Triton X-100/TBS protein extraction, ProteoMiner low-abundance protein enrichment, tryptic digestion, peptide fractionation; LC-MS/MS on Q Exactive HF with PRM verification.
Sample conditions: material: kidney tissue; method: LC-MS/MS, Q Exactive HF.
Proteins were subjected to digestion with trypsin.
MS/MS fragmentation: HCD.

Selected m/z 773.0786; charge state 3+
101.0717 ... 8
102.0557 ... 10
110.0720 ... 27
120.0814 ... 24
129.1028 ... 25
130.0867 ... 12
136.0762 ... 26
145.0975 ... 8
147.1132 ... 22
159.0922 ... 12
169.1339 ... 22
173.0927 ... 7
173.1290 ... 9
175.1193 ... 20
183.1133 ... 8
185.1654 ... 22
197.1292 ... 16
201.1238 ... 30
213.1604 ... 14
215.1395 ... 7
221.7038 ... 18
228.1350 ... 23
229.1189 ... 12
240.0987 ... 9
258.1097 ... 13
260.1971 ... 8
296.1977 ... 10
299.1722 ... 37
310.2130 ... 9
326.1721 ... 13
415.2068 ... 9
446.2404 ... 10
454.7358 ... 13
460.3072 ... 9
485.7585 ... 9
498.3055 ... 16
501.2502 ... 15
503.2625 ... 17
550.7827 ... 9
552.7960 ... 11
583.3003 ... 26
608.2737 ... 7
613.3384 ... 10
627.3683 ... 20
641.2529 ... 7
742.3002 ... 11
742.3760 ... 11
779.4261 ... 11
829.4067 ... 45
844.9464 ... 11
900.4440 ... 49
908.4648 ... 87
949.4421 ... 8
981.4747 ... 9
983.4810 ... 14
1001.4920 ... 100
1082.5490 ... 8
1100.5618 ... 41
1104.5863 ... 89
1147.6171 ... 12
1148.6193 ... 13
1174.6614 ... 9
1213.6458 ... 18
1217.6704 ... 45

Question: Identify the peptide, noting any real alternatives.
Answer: [Carbamyl]-ALAFHPVEPVLVTASEDHTLK
Assignment confidence: 0.99

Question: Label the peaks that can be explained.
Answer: 147.1132 -> y1, 260.1971 -> y2, 498.3055 -> y4, 742.3760 -> y6, 829.4067 -> y7, 415.2068 -> y7^2, 900.4440 -> y8, 1001.4920 -> y9, 501.2502 -> y9^2, 1100.5618 -> y10, 550.7827 -> y10^2, 1213.6458 -> y11, 228.1350 -> b2, 299.1722 -> b3, 446.2404 -> b4, 583.3003 -> b5, 779.4261 -> b7, 908.4648 -> b8, 454.7358 -> b8^2, 503.2625 -> b9^2, 1104.5863 -> b10, 552.7960 -> b10^2, 1217.6704 -> b11, 129.1028 -> y1-H2O, 130.0867 -> y1-NH3, 983.4810 -> y9-H2O, 1082.5490 -> y10-H2O, 145.0975 -> int. TA-CO, 169.1339 -> int. PV-CO, 173.0927 -> int. TA, 173.1290 -> int. VT-CO, 183.1133 -> int. VT-H2O, 185.1654 -> int. VL-CO, 197.1292 -> int. PV, 201.1238 -> int. VT, 213.1604 -> int. VL, 215.1395 -> int. TL, 229.1189 -> int. VE, 310.2130 -> int. PVL, 326.1721 -> int. PVE, 102.0557 -> immonium E, 110.0720 -> immonium H, 120.0814 -> immonium F

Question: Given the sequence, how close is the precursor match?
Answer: Theory gives m/z 773.0777; the error is then +1.1 ppm.

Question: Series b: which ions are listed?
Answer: b2, b3, b4, b5, b7, b8, b9, b10 and b11.

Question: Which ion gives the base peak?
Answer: The signal at m/z 1001.4920 corresponds to y9, namely the last 9 residues (TASEDHTLK), charge 1+.